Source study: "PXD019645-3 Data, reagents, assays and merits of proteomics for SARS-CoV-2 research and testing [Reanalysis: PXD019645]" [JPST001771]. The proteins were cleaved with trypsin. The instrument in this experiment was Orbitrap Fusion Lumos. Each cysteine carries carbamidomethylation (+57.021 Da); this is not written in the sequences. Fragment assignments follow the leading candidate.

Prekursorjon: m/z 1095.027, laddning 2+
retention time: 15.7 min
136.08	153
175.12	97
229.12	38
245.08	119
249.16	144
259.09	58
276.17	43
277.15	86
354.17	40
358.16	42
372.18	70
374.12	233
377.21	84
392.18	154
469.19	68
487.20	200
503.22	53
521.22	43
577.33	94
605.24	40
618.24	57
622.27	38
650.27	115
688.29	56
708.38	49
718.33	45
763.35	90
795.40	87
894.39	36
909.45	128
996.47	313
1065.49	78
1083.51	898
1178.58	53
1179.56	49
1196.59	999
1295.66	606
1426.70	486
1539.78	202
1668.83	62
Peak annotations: {"175.12": "y1 +R", "276.17": "y2 +T", "377.21": "y3 +T", "577.33": "y5 +SL", "708.38": "y6 +M", "795.40": "y7 +S", "909.45": "y8 +N", "996.47": "y9 +S", "1083.51": "y10 +S", "1196.59": "y11 +L", "1295.66": "y12 +V", "1426.70": "y13 +M", "1539.78": "y14 +L", "1668.83": "y15 +E", "277.15": "b2 +YL", "392.18": "b3 +D", "521.22": "b4 +E", "650.27": "b5 +E", "763.35": "b6 +L", "894.39": "b7 +M", "1065.49": "y10-H2O", "1178.58": "y11-H2O", "1179.56": "y11-NH3", "503.22": "b4-H2O", "249.16": "a2", "622.27": "a5", "229.12": "int. LD", "245.08": "int. DE", "259.09": "int. EE", "354.17": "int. EEL-H2O", "358.16": "int. LDE", "372.18": "int. EEL", "374.12": "int. DEE", "487.20": "int. LDEE", "136.08": "Imm-Y"}
Potential peptides:
#1 YLDEELMVLSSNSMSLTTR: 99%
Modified residues: none | Formula: C92H153N23O34S2 | Calculated mass: 2188.0392 Da | Intensity explained: 96% | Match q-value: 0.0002 | Order not fixed by the main ion series: Y1-L2, S15-L16